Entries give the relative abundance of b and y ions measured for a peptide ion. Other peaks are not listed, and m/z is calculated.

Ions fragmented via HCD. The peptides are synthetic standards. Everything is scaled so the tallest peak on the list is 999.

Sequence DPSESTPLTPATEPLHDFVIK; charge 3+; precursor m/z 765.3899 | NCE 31
147.113|310 [y1]
213.087|569 [b2]
260.197|270 [y2]
300.119|549 [b3]
359.265|50 [y3]
379.713|80 [y6^2+]
429.162|410 [b4]
436.255|30 [y7^2+]
484.782|300 [y8^2+]
506.334|170 [y4]
516.194|210 [b5]
599.827|80 [y10^2+]
617.241|250 [b6]
621.361|150 [y5]
635.346|40 [y11^2+]
683.872|909 [y12^2+]
714.294|20 [b7]
734.396|430 [y13^2+]
758.420|250 [y6]
790.938|20 [y14^2+]
827.378|80 [b8]
839.464|509 [y15^2+]
871.504|60 [y7]
889.988|100 [y16^2+]
928.426|140 [b9]
933.504|60 [y17^2+]
968.556|849 [y8]
998.025|20 [y18^2+]
1017.986|20 [b19^2+]
1041.541|40 [y19^2+]
1096.516|20 [b11]
1097.599|140 [y9]
1197.563|20 [b12]
1198.647|190 [y10]
1269.684|100 [y11]
1366.737|999 [y12]
1467.784|110 [y13]
1580.868|20 [y14]
1677.921|30 [y15]

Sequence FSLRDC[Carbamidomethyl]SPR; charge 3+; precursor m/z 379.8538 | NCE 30
175.119|60 [y1]
235.108|10 [b2]
272.172|40 [y2]
359.204|20 [y3]
395.685|40 [y6^2+]
452.227|280 [y7^2+]
495.743|999 [y8^2+]
519.234|90 [y4]
634.261|70 [y5]

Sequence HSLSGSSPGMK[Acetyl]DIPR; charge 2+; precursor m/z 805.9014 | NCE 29
175.119|80 [y1]
225.098|999 [b2]
272.172|220 [y2]
338.182|310 [b3]
385.256|340 [y3]
425.214|80 [b4]
656.300|90 [b7]
955.503|809 [y8]
1042.535|240 [y9]
1129.567|190 [y10]
1186.589|450 [y11]
1226.547|110 [b12]
1273.620|659 [y12]
1386.705|729 [y13]
1473.737|350 [y14]

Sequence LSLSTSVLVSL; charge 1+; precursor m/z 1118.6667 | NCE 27
201.123|89 [b2]
219.134|89 [y2]
318.202|125 [y3]
401.239|232 [b4]
502.287|125 [b5]
530.355|125 [y5]
589.319|161 [b6]
688.388|928 [b7]
801.472|999 [b8]
900.540|963 [b9]
918.551|232 [y9]
987.572|357 [b10]

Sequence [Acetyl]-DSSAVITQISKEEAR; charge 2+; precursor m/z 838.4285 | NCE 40
175.119|250 [y1]
245.077|160 [b2]
246.156|490 [y2]
332.109|350 [b3]
375.199|200 [y3]
403.146|999 [b4]
416.730|20 [y7^2+]
480.759|20 [y8^2+]
502.214|310 [b5]
504.241|110 [y4]
531.283|80 [y9^2+]
587.825|20 [y10^2+]
615.298|70 [b6]
632.336|120 [y5]
716.346|20 [b7]
719.368|450 [y6]
832.452|320 [y7]
960.511|240 [y8]
1044.521|70 [b10]
1061.559|749 [y9]
1174.643|569 [y10]
1273.711|200 [y11]
1344.748|60 [y12]
1431.780|10 [y13]

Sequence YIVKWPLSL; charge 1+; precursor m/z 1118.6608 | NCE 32
219.134|20 [y2]
277.155|589 [b2]
376.223|270 [b3]
429.271|300 [y4]
504.318|210 [b4]
615.350|340 [y5]
690.397|999 [b5]
743.445|120 [y6]
787.450|50 [b6]
842.513|40 [y7]
900.534|30 [b7]

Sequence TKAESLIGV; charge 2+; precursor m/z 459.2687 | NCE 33
118.086|400 [y1]
175.108|999 [y2]
230.150|110 [b2]
288.192|100 [y3]
301.187|40 [b3]
430.230|60 [b4]
517.262|100 [b5]
630.346|480 [b6]
743.430|130 [b7]
800.451|50 [b8]

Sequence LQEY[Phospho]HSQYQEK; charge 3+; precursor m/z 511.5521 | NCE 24
147.113|40 [y1]
242.150|200 [b2]
276.155|20 [y2]
371.193|30 [b3]
376.144|30 [b5^2+]
419.660|10 [b6^2+]
460.217|30 [y7^2+]
567.277|50 [y4]
581.732|130 [y8^2+]
629.250|10 [b9^2+]
646.253|999 [y9^2+]
693.772|10 [b10^2+]
695.336|10 [y5]
710.282|290 [y10^2+]
782.368|70 [y6]

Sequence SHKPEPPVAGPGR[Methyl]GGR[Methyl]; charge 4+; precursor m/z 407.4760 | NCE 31
189.135|10 [y1]
225.098|240 [b2]
225.627|20 [b4^2+]
290.148|10 [b5^2+]
303.178|30 [y3]
314.188|30 [y6^2+]
317.854|90 [y10^3+]
338.674|180 [b6^2+]
342.699|120 [y7^2+]
350.205|170 [y11^3+]
353.193|50 [b3]
378.217|569 [y8^2+]
387.201|90 [b7^2+]
427.751|340 [y9^2+]
436.735|20 [b8^2+]
450.246|30 [b4]
468.269|20 [y14^3+]
476.278|999 [y10^2+]
524.804|170 [y11^2+]
579.289|70 [b5]
637.852|30 [y13^2+]
676.341|30 [b6]
684.390|10 [y7]
755.427|10 [y8]

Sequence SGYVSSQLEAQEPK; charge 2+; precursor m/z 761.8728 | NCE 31
145.061|10 [b2]
147.113|40 [y1]
244.166|320 [y2]
308.124|949 [b3]
373.208|70 [y3]
407.193|110 [b4]
494.225|70 [b5]
501.267|100 [y4]
572.304|230 [y5]
581.257|10 [b6]
701.346|270 [y6]
709.315|30 [b7]
814.430|300 [y7]
942.489|140 [y8]
1029.521|360 [y9]
1116.553|999 [y10]
1215.622|240 [y11]
1378.685|10 [y12]

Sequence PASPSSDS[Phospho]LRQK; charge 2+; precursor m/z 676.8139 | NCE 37
147.113|90 [y1]
169.097|999 [b2]
256.129|749 [b3]
275.171|30 [y2]
431.272|100 [y3]
544.357|180 [y4]
549.253|100 [y9^2+]
592.769|60 [y10^2+]
642.273|30 [b7]
711.355|110 [y5]
913.414|60 [y7]
1097.499|180 [y9]
1184.531|50 [y10]
1255.568|30 [y11]

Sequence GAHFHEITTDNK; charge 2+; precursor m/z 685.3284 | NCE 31
147.113|220 [y1]
261.156|989 [y2]
266.125|999 [b3]
340.151|30 [b6^2+]
376.183|170 [y3]
396.693|40 [b7^2+]
413.193|400 [b4]
447.217|30 [b8^2+]
477.230|200 [y4]
479.235|40 [y8^2+]
497.741|30 [b9^2+]
550.252|250 [b5]
552.770|70 [y9^2+]
555.254|150 [b10^2+]
578.278|310 [y5]
612.276|100 [b11^2+]
621.299|509 [y10^2+]
656.818|50 [y11^2+]
679.295|529 [b6]
691.362|210 [y6]
792.379|480 [b7]
820.405|280 [y7]
893.426|140 [b8]
957.464|759 [y8]
994.474|60 [b9]
1104.532|430 [y9]
1109.501|480 [b10]
1223.544|110 [b11]